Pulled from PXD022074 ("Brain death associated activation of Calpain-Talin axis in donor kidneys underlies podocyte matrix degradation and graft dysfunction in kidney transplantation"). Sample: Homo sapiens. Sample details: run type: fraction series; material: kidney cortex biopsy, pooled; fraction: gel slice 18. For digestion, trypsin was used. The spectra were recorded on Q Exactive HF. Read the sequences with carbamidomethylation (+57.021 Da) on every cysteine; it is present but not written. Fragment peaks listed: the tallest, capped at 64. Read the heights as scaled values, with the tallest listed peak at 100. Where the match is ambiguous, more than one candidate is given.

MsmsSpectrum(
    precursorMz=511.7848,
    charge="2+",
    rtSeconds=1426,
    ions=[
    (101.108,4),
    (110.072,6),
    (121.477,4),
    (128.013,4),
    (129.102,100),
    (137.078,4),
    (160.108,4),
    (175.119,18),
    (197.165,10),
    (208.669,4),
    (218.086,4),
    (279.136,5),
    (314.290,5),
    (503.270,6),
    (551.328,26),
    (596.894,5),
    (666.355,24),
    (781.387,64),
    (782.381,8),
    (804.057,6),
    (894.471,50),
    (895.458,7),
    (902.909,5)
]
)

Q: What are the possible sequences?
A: KLDDTKFR
Match probability: 0.99

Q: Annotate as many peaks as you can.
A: [(781.387, "y6"), (894.471, "y7"), (551.328, "y4"), (666.355, "y5"), (175.119, "y1"), (503.270, "precursor-NH3^2"), (101.108, "a1")]

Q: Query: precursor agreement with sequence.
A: The deviation from the calculated m/z of 511.7851 is -0.6 ppm.

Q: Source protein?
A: Serine/arginine-rich splicing factor 9 (SRSF9, Q13242), residues 164 to 171.